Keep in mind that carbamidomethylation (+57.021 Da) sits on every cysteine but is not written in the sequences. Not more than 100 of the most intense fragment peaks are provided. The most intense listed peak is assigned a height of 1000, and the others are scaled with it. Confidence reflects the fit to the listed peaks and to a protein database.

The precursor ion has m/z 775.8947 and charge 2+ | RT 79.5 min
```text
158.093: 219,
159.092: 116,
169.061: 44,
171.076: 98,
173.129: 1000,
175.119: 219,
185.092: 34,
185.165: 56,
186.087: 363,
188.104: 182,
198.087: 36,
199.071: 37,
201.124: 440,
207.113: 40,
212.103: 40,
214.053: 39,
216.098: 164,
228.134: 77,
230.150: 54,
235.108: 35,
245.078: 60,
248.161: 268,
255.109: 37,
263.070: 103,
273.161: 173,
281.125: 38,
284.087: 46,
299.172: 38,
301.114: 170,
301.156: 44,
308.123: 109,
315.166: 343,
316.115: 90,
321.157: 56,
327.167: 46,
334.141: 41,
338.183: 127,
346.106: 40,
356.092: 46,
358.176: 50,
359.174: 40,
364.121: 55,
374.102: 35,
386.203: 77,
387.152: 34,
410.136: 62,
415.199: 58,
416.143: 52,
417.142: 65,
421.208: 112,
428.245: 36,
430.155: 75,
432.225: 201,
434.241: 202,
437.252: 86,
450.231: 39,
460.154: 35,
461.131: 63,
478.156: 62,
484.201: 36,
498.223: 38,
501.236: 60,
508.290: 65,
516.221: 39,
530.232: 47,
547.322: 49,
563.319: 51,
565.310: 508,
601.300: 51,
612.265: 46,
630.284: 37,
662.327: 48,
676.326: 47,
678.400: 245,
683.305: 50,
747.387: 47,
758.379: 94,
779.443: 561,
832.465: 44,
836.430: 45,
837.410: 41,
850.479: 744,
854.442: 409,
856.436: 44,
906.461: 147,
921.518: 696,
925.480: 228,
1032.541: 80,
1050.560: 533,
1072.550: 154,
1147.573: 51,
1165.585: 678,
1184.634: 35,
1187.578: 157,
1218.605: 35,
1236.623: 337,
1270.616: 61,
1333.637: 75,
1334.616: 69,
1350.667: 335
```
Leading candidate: SINADEAATLGAVYR - 0.99
PTMs: none; Precursor mass error: +0.8 ppm; Explained intensity: 63%; Bonds covered: 13 of 14; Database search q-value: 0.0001; Taxon: Bombyx mori; Stretches of unproven order: S1-I2
What each peak is: y1 +R (175.119), y2 +Y (338.183), y3 +V (437.252), y4 +A (508.290), y5 +G (565.310), y6 +L (678.400), y7 +T (779.443), y8 +A (850.479), y9 +A (921.518), y10 +E (1050.560), y11 +D (1165.585), y12 +A (1236.623), y13 +N (1350.667), b2 +SI (201.124), b3 +N (315.166), b4 +A (386.203), b5 +D (501.236), y1-NH3 (158.093), y2-NH3 (321.157), y8-H2O (832.465), y10-H2O (1032.541), y11-H2O (1147.573), y12-H2O (1218.605), y13-NH3 (1333.637), b5-NH3 (484.201), b6-H2O (612.265), b7-H2O (683.305), a2 (173.129), int NA (186.087), int IN (228.134), int DE (245.078), int INA (299.172), int NAD (301.114), int ADE (316.115), int ADEA (387.152), int NADE (430.155)

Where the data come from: The sample was sourced from Bombyx mori. The sample: material: whole animal; time: egg, freshly laid (white); stage: egg. Digestion was done with trypsin. Acquisition details: instrument Orbitrap Exploris 480, fragmentation HCD.